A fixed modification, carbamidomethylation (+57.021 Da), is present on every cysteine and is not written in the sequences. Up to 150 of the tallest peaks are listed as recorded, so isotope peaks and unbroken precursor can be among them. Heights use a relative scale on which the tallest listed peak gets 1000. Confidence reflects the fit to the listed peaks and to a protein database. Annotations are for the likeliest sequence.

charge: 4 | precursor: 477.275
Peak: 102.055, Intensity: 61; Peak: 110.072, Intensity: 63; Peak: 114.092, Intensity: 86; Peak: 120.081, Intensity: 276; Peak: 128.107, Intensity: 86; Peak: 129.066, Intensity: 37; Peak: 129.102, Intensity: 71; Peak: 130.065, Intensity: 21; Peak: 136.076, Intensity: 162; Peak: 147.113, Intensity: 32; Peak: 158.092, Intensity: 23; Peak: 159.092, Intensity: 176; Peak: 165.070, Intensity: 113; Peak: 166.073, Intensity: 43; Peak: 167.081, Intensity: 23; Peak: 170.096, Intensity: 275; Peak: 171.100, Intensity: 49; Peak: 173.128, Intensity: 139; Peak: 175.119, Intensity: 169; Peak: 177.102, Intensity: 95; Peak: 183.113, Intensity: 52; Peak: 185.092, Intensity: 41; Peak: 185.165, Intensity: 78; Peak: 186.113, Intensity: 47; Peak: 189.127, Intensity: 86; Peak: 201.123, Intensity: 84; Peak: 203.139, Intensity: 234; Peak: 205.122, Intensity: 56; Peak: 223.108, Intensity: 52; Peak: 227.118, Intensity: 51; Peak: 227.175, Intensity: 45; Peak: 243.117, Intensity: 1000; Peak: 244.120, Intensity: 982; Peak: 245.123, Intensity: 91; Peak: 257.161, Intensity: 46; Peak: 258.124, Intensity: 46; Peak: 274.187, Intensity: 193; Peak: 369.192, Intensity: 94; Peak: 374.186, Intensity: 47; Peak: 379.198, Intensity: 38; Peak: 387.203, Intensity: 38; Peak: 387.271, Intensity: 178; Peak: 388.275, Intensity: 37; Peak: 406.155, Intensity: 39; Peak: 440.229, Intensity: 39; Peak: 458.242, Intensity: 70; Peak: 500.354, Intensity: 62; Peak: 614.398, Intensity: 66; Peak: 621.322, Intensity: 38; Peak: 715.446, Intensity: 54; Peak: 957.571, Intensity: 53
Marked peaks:
175.119: y1 +R
274.187: y2 +V
387.271: y3 +L
500.354: y4 +L
614.398: y5 +N
715.446: y6 +T
957.571: y8 +EL
201.123: b2 +VT
387.203: b3 +W
458.242: b4 +A
158.092: y1-NH3
257.161: y2-NH3
183.113: b2-H2O
369.192: b3-H2O
440.229: b4-H2O
173.128: a2
379.198: PPPS internal
621.322: PPPSIE internal
102.055: Imm-E
159.092: Imm-W
388.275: y3 isotope
Sequence: VTWAPPPSIELTNLLVR (0.99)
Modifications: none
Chemical formula: C89H144N22O24
Share of listed intensity explained: 28%
Source protein: Fibronectin (FN1, Q28377)
Location: 1376-1392
Organism: Equus caballus

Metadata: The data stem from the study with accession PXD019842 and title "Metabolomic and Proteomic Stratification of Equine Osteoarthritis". This sample is of Equus caballus origin. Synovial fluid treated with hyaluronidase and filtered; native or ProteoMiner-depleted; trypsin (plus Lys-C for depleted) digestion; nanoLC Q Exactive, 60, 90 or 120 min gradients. Experimental condition: material: synovial fluid; extract: ProteoMiner depleted. The protease used was trypsin. The spectra were recorded on Q Exactive.